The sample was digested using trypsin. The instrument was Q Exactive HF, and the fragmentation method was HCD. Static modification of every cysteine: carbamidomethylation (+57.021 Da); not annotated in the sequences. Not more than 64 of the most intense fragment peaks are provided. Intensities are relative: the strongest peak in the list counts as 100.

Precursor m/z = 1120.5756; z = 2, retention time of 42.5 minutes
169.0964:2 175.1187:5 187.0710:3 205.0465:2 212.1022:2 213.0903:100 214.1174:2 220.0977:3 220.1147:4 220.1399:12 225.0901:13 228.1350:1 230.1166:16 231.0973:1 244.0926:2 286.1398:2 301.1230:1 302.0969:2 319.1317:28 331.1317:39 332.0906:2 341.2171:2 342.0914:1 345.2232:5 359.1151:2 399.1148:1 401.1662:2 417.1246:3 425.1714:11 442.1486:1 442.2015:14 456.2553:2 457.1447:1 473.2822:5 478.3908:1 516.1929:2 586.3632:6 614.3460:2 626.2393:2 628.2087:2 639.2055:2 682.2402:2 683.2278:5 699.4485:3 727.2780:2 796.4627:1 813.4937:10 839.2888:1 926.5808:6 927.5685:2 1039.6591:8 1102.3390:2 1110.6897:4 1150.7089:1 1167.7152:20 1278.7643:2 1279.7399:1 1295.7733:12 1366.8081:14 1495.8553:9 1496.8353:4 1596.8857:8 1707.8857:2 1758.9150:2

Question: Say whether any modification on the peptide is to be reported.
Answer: No modification to report.

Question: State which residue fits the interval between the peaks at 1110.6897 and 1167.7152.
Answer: The step is 57.0255; glycine (G) has residue mass 57.0215 and matches it.

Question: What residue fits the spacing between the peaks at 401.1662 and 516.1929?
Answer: A gap of 115.0267 fits aspartate (D), residue mass 115.0269.

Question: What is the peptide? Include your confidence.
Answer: VGEDDQTEAQGALINLIQGLR [confident]

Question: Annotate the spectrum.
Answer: 175.12 is y1, 286.14 is b3, 302.10 is GED internal, 341.22 is LIN internal, 345.22 is y3, 401.17 is b4, 417.12 is GEDD internal, 456.26 is y4-NH3, 473.28 is y4, 516.19 is b5, 586.36 is y5, 626.24 is b6-H2O, 699.45 is y6, 727.28 is b7-H2O, 796.46 is y7-NH3, 813.49 is y7, 926.58 is y8, 1039.66 is y9, 1110.69 is y10, 1167.72 is y11, 1295.77 is y12, 1366.81 is y13, 1495.86 is y14, 1596.89 is y15

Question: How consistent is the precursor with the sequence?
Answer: That is an error of -3.5 ppm, since the calculated m/z is 1120.5795.

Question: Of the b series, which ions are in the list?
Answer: b3, b4 and b5.